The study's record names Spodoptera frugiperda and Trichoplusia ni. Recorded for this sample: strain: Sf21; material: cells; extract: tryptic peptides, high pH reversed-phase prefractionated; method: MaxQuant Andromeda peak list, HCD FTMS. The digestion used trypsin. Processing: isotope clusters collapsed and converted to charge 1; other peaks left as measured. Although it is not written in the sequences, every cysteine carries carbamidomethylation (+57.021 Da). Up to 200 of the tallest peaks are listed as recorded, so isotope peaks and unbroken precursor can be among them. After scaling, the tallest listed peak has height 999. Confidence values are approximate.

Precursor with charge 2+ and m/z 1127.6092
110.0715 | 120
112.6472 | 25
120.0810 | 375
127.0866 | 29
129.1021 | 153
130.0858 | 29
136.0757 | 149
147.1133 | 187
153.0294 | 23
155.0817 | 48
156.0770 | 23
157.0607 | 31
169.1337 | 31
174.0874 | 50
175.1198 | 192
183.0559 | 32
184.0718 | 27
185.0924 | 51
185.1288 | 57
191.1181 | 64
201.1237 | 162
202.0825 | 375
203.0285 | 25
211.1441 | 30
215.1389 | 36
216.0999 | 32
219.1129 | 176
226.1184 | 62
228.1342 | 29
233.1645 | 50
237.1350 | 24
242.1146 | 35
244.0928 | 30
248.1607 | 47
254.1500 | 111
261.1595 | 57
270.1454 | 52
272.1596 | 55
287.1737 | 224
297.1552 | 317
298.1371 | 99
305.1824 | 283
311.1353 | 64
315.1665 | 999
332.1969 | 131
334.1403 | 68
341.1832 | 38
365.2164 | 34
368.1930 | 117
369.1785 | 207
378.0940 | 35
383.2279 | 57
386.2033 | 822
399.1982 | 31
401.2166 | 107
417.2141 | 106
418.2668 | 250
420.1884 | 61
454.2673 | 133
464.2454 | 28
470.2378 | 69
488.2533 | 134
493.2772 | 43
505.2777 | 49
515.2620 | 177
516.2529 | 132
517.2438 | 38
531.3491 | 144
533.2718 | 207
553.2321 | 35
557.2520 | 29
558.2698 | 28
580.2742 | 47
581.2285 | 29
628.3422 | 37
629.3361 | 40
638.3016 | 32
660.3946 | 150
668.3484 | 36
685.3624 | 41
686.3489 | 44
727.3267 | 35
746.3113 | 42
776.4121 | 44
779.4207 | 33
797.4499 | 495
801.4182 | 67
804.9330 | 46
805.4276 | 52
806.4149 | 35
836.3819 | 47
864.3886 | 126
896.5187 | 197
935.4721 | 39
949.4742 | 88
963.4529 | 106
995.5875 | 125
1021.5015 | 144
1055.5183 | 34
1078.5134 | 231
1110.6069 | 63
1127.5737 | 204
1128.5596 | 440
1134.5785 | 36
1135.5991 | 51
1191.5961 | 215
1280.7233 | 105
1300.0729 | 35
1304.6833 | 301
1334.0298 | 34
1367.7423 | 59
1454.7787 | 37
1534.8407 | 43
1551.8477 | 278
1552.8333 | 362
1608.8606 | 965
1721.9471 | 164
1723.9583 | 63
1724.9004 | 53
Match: NSLAFLGPSSGIDVVHEIIGTK
Confidence: 99%
Also possible: none
Formula: C101H164N26O32; Theoretical neutral mass: 2253.2005 Da; Error: +1.5 ppm; Share of listed intensity explained: 65%; Backbone bonds with an ion: 19 of 21; Order taken from the database: N1-S2, G11-I12
Ion assignments: y1 +K (147.1133) | y2 +T (248.1607) | y3 +G (305.1824) | y4 +I (418.2668) | y5 +I (531.3491) | y6 +E (660.3946) | y7 +H (797.4499) | y8 +V (896.5187) | y9 +V (995.5875) | y10 +D (1110.6069) | y12 +GI (1280.7233) | y13 +S (1367.7423) | y14 +S (1454.7787) | y15 +P (1551.8477) | y16 +G (1608.8606) | y16(2+) (804.9330) | y17 +L (1721.9471) | b2 +NS (202.0825) | b3 +L (315.1665) | b4 +A (386.2033) | b5 +F (533.2718) | y1-H2O (129.1021) | y1-NH3 (130.0858) | b2-H2O (184.0718) | b3-H2O (297.1552) | b3-NH3 (298.1371) | b4-H2O (368.1930) | b4-NH3 (369.1785) | b5-H2O (515.2620) | b6-H2O (628.3422) | b6-NH3 (629.3361) | b7-H2O (685.3624) | b7-NH3 (686.3489) | a2 (174.0874) | a3 (287.1737) | a5 (505.2777) | internal-GP-CO (127.0866) | internal-GP (155.0817) | internal-PS (185.0924) | internal-LA (185.1288) | internal-AF-CO (191.1181) | internal-SL (201.1237) | internal-AF (219.1129) | internal-FL-CO (233.1645) | internal-VH (237.1350) | internal-GPS (242.1146) | internal-SLA-H2O (254.1500) | internal-FL (261.1595) | internal-SLA (272.1596) | internal-LAF (332.1969) | internal-HEII (493.2772) | imm(H) (110.0715) | imm(F) (120.0810) | y16(2+) M+1 (805.4276)